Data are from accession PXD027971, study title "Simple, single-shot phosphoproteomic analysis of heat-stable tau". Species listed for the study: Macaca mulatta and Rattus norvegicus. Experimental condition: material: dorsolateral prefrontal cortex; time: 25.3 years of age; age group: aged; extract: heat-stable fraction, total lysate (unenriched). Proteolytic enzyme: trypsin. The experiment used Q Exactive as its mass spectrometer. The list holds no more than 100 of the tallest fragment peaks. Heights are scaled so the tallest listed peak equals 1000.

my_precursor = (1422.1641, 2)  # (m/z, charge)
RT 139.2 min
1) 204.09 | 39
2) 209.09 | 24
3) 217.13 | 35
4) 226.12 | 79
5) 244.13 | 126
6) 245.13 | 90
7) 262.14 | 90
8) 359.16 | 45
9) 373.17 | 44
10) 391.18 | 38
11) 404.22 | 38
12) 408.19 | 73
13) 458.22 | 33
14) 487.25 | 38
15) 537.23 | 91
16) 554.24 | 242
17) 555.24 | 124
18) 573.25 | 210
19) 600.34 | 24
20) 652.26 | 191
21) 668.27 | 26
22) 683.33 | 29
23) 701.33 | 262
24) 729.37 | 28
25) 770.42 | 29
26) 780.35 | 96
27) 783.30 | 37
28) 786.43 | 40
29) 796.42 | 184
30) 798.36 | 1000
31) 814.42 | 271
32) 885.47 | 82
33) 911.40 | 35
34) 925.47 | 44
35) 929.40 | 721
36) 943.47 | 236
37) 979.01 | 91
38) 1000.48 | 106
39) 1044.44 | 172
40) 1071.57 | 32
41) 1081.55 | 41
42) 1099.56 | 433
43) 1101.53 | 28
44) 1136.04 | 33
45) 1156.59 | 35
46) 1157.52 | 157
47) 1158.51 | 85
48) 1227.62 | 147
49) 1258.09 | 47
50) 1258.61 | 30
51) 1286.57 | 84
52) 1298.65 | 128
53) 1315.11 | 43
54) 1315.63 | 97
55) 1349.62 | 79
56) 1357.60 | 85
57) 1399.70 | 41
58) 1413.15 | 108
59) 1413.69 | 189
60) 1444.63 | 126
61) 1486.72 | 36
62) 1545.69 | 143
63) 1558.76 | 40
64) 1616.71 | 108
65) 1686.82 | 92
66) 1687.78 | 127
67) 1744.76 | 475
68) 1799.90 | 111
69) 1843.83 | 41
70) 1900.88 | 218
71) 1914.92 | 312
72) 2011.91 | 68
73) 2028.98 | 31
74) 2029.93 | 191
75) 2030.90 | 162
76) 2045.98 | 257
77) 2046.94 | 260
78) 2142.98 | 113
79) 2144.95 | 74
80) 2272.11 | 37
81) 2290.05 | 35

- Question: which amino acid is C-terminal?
  Lysine, i.e. K.

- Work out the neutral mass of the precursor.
  From (m/z − 1.00728) × 2 we get 2842.314 Da.

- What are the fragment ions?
  y6 798.36, y7 929.40, y16 1744.76, b10 1099.56, b19 1914.92, b7 814.42, b6 701.33, b20 2045.98, y4 554.24, b8 943.47, y18 1900.88, b5 573.25, y19 2029.93, internal-PFYED 652.26, b7-18 796.42, y8 1044.44, y9 1157.52, b12 1227.62, y13 1545.69, b13 1298.65, y15 1687.78, y2-18 244.13, y12 1444.63, b5-18 555.24, b21 2142.98, b18 1799.90, y14 1616.71, prec-18(2+) 1413.15, b9 1000.48, y6-18 780.35, b17 1686.82, internal-PFYE 537.23, y2 262.14, internal-PF 245.13, y11 1357.60, y10 1286.57, internal-PFY 408.19, y19-18 2011.91, internal-DDK 359.16, b8-18 925.47, y3-18 373.17, y24(2+) 1315.11, y17 1843.83, b10-18 1081.55, b14 1399.70, a7 786.43, internal-DKDK 487.25, y3 391.18, b22-18 2272.11, b15 1486.72, b22 2290.05, y7-18 911.40, b11 1156.59, internal-PF-28 217.13, y21(2+) 1136.04, b4 458.22, a10 1071.57, b20-17 2028.98, b6-18 683.33

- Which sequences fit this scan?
  VDDKDKIEGVGAATSAELDMPFYEDK
Reliability: 99%
Runners-up: none in contention